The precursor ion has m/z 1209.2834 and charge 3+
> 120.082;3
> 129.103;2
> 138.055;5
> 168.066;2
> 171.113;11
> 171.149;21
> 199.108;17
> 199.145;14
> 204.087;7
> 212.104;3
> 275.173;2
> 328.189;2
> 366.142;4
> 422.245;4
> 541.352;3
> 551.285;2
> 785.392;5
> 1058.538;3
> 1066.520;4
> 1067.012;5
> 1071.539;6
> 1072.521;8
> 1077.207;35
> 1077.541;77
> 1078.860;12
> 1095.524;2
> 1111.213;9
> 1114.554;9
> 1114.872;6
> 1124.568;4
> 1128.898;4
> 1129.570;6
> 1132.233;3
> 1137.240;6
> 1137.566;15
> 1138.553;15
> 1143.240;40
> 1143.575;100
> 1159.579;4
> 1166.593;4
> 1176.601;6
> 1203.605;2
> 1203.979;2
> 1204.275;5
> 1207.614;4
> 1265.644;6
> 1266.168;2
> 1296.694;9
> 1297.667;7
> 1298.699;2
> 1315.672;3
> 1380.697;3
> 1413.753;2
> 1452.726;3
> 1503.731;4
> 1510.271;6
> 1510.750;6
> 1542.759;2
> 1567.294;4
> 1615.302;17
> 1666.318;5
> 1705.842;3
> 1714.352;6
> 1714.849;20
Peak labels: 275.173 y2 +QK, 422.245 y3 +F, 551.285 y4 +E, 785.392 y6 +SF, 1296.694 y11, 1159.579 y20 2+, 1265.644 y22 2+ +LV, 1380.697 y24 2+ +TE, 1452.726 y26 2+ +GS, 1615.302 y29 2+ +PNN, 1714.352 y31 2+ +PT, 1143.240 y31 3+, 199.145 b2 +VV, 129.103 y1-H2O, 1705.842 y31-NH3 2+, 171.149 a2, 1203.605 precursor-NH3 3+, 120.082 imm F, 1143.575 y31 3+ isotope, 1714.849 y31 2+ isotope
Likeliest peptide: VVPTPNNGSTELVALHRNEGEDGLEVLSFEFQK (highly likely)
Modifications: none
Chemical formula: C159H249N43O54
Bonds covered: 11 of 32
Source protein: Endoplasmic reticulum transmembrane helix translocase (ATP13A1, Q9HD20)
Residues whose order the peaks leave open: P3-T4, P5-N7, G8-S9, T10-E11, L12-V13, A14-D22, G23-L27, S28-F29, Q32-K33

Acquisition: This sample is of Homo sapiens origin. Recorded for this sample: extract: whole proteome; method: triplex SILAC (light/medium/heavy), basic reversed-phase fractionation, Q Exactive; silac mix: light DMSO, medium lenalidomide 1 uM, heavy lenalidomide 10 uM; fraction: 11. Proteolysis: trypsin. The experiment used HCD for fragmentation.